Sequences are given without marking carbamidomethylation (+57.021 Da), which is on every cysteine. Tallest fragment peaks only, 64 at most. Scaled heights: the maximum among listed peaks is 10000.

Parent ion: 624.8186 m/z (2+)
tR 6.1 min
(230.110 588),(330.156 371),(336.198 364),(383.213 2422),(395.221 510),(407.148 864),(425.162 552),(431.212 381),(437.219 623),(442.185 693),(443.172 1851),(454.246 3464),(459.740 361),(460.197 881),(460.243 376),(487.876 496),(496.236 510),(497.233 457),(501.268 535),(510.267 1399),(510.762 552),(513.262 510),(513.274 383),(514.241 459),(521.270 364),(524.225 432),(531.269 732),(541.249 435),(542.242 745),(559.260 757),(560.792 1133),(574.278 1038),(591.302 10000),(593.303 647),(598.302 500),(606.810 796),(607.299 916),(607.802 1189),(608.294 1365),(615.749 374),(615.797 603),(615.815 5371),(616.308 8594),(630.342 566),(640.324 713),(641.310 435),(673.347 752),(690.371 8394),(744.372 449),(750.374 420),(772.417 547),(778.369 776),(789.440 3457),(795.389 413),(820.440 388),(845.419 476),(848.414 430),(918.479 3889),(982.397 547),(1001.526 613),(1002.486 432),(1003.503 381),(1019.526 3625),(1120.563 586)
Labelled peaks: 383.21 -> y3 | 454.25 -> y4 | 591.30 -> y5 | 690.37 -> y6 | 789.44 -> y7 | 395.22 -> y7 2+ | 918.48 -> y8 | 459.74 -> y8 2+ | 1019.53 -> y9 | 510.27 -> y9 2+ | 1120.56 -> y10 | 560.79 -> y10 2+ | 230.11 -> b2 | 460.20 -> b4 | 559.26 -> b5 | 795.39 -> b7 | 437.22 -> y4-NH3 | 574.28 -> y5-NH3 | 673.35 -> y6-NH3 | 772.42 -> y7-NH3 | 1001.53 -> y9-H2O | 1002.49 -> y9-NH3 | 501.27 -> y9-H2O 2+ | 442.19 -> b4-H2O | 443.17 -> b4-NH3 | 541.25 -> b5-H2O | 542.24 -> b5-NH3 | 640.32 -> b6-H2O | 641.31 -> b6-NH3 | 778.37 -> b7-NH3 | 848.41 -> b8-H2O | 531.27 -> a5 | 615.82 -> p-H2O 2+ | 616.31 -> p-NH3 2+ | 336.20 -> VVH internal | 460.24 -> y8 2+ 13C
Match: QTTEVVHAHAR - 99%
Modifications: none; Formula: C52H85N19O17; Precursor error: -11.6 ppm; Matched intensity: 81%; Cleavages seen: 8 of 10; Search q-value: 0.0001; Measured neutral mass: 1247.623 Da; Termini: one end was not made by the enzyme; Stretches of unproven order: H9-R11

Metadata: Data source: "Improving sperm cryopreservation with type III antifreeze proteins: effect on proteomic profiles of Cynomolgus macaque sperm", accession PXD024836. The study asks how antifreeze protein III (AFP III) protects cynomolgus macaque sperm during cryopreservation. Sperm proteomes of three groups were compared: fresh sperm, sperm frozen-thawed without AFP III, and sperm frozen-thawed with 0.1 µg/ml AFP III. Conditions of this sample: organism: Macaca fascicularis; material: sperm. The protease here was trypsin. Note that the instrument was timsTOF Pro.